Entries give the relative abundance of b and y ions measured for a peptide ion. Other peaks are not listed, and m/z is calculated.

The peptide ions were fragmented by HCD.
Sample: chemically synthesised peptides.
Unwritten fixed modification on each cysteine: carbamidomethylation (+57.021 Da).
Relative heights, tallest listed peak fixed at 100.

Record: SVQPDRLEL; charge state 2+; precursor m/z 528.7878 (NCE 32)
132.102[11] (y1)
187.108[19] (b2)
315.166[6] (b3)
371.708[2] (y6^2)
530.330[6] (y4)
645.357[2] (y5)
683.347[1] (b6)
742.409[100] (y6)
870.468[24] (y7)
925.474[2] (b8)

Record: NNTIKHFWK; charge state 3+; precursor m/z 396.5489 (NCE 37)
147.113[98] (y1)
229.093[15] (b2)
240.634[6] (y3^2)
309.163[35] (y4^2)
330.141[3] (b3)
333.192[100] (y2)
373.211[9] (y5^2)
429.753[8] (y6^2)
480.261[70] (y3)
617.319[61] (y4)
745.414[32] (y5)
858.498[7] (y6)

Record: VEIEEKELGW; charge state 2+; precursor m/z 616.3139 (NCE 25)
205.097[22] (y1)
229.118[100] (b2)
262.119[33] (y2)
342.202[11] (b3)
375.203[3] (y3)
445.716[1] (y7^2)
471.245[6] (b4)
502.258[29] (y8^2)
504.245[1] (y4)
566.780[4] (y9^2)
600.288[3] (b5)
632.340[14] (y5)
728.383[1] (b6)
761.383[32] (y6)
857.425[10] (b7)
890.425[61] (y7)
970.509[21] (b8)
1003.509[98] (y8)
1027.531[17] (b9)
1132.552[13] (y9)

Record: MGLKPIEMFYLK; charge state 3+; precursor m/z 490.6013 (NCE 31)
147.113[33] (y1)
189.069[10] (b2)
260.197[32] (y2)
285.668[3] (y4^2)
302.153[5] (b3)
351.188[3] (y5^2)
385.217[5] (b7^2)
423.260[31] (y3)
430.248[3] (b4)
472.252[2] (y7^2)
520.778[11] (y8^2)
527.301[4] (b5)
570.329[36] (y4)
584.825[24] (y9^2)
640.385[13] (b6)
669.878[40] (y11^2)
701.369[28] (y5)
769.428[27] (b7)
830.412[20] (y6)
900.468[8] (b8)
943.496[6] (y7)
1040.548[100] (y8)
1047.537[2] (b9)
1168.643[3] (y9)
1210.600[3] (b10)

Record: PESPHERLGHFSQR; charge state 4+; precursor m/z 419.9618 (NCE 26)
175.119[10] (y1)
227.103[25] (b2)
269.143[22] (y4^2)
303.178[12] (y2)
314.135[8] (b3)
337.672[3] (y5^2)
380.856[29] (b10^3)
390.210[67] (y3)
422.887[69] (y10^3)
455.237[100] (y11^3)
458.890[5] (b12^3)
484.248[90] (y12^3)
500.775[10] (y8^2)
502.251[13] (b9^2)
527.262[88] (y13^3)
537.278[47] (y4)
565.297[49] (y9^2)
570.781[45] (b10^2)
633.826[32] (y10^2)
682.353[21] (y11^2)
1003.496[6] (b9)

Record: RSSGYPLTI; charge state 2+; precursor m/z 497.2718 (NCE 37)
132.102[16] (y1)
233.150[26] (y2)
244.140[1] (b2)
276.132[1] (b5^2)
324.659[2] (b6^2)
331.172[1] (b3)
388.194[15] (b4)
431.725[1] (b8^2)
443.286[1] (y4)
551.257[100] (b5)
648.310[7] (b6)
761.394[22] (b7)
862.442[4] (b8)